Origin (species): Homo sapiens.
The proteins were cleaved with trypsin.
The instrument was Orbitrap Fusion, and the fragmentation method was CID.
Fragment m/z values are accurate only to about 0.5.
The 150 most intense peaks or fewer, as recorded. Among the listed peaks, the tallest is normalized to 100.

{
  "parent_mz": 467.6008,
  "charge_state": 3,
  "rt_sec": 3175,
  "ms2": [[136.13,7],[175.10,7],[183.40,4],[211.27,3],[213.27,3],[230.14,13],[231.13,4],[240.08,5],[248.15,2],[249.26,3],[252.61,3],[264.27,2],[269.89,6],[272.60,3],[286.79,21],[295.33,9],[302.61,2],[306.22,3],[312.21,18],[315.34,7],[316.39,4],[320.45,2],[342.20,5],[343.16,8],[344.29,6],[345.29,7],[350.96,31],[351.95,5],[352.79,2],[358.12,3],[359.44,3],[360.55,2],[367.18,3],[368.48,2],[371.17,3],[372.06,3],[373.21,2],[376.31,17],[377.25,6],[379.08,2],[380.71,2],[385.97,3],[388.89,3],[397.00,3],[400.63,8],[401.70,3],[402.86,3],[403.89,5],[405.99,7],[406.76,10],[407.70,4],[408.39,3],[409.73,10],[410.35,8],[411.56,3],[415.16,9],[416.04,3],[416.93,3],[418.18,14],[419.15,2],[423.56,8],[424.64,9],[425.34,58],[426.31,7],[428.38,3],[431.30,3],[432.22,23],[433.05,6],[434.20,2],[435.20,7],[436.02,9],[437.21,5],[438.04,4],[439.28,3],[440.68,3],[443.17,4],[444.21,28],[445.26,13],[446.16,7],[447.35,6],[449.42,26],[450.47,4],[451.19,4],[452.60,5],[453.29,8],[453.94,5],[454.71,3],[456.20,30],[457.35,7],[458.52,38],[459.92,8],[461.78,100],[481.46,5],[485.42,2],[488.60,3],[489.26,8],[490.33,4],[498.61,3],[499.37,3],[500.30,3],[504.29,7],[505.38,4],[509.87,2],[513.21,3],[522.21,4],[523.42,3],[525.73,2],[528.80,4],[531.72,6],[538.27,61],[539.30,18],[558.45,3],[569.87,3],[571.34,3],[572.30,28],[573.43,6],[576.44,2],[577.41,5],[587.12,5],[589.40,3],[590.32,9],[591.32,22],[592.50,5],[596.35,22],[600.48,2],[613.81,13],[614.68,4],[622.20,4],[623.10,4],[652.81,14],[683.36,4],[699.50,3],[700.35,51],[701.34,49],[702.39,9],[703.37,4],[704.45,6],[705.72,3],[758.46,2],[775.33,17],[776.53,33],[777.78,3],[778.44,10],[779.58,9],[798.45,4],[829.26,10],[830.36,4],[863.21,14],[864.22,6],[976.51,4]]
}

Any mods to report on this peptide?
Yes. To be listed: a TMT 6/10/11-plex tag on the N-terminus.

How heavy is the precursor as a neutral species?
1399.781 Da = 3 × (m/z − 1.00728).

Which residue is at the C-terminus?
That is arginine (R).

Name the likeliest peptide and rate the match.
[TMT6plex]-DVQQYILHR (99%)

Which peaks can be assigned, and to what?
prec-H2O+++ 461.78, y4+ 538.27, y3+ 425.34, b4+ 700.35, b4++ or y5++ 350.96, b2+ 444.21, b3+ 572.30, b5++ 432.22, b3++ 286.79, y4+ isotope 539.30, y2+ 312.21, b8++ 613.81, y6++ 415.16, b6++ 489.26, y1+ 175.10, imm(Y) 136.13, b3+ isotope 573.43, b6+ 976.51

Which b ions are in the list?
b2, b3, b4, b5, b6 and b8.